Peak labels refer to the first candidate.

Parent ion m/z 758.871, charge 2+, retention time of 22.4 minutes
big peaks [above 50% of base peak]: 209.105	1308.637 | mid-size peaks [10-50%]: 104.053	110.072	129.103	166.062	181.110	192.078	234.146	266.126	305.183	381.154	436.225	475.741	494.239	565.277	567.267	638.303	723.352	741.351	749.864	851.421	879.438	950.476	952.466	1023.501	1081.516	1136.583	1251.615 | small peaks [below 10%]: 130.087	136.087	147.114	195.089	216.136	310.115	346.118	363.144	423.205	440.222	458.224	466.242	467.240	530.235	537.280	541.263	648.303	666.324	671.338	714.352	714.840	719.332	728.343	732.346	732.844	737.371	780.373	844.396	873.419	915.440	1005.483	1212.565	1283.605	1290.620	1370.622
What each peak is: 147.114 [y1 +K], 234.146 [y2 +S], 305.183 [y3 +A], 436.225 [y4 +M], 567.267 [y5 +M], 638.303 [y6 +A], 737.371 [y7 +V], 851.421 [y8 +N], 952.466 [y9 +T], 1023.501 [y10 +A], 1136.583 [y11 +L], 1251.615 [y12 +D], 1308.637 [y13 +G], 723.352 [y14(2+) +H], 209.105 [b2 +AH], 266.126 [b3 +G], 381.154 [b4 +D], 494.239 [b5 +L], 565.277 [b6 +A], 666.324 [b7 +T], 780.373 [b8 +N], 879.438 [b9 +V], 440.222 [b9(2+)], 950.476 [b10 +A], 475.741 [b10(2+)], 1081.516 [b11 +M], 541.263 [b11(2+)], 1212.565 [b12 +M], 1283.605 [b13 +A], 1370.622 [b14 +S], 129.103 [y1-H2O], 130.087 [y1-NH3], 216.136 [y2-H2O], 1005.483 [y10-H2O], 1290.620 [y13-H2O], 714.352 [y14-H2O(2+)], 714.840 [y14-NH3(2+)], 363.144 [b4-H2O], 181.110 [a2], 466.242 [a5], 537.280 [a6], 749.864 [parent-H2O(2+)], 195.089 [internal-HG], 310.115 [internal-HGD], 104.053 [immonium M], 110.072 [immonium H]
Peptide candidates:
1. AHGDLATNVAMMASK - 0.99
Elemental formula: C62H105N19O21S2
Monoisotopic mass: 1515.7174 Da
Explained intensity: 84%
Bond coverage: 14 of 14
From protein: Arginine--tRNA ligase (argS, A0A4P6HNX3)
Position in protein: 35-49
Neutral mass: 1515.727 Da
Order not fixed by the main ion series: none

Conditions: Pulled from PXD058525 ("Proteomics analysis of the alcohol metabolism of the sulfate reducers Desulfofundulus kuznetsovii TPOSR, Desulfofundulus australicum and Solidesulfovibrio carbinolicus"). The sample was digested using trypsin. Acquired on Orbitrap Exploris 480 with HCD.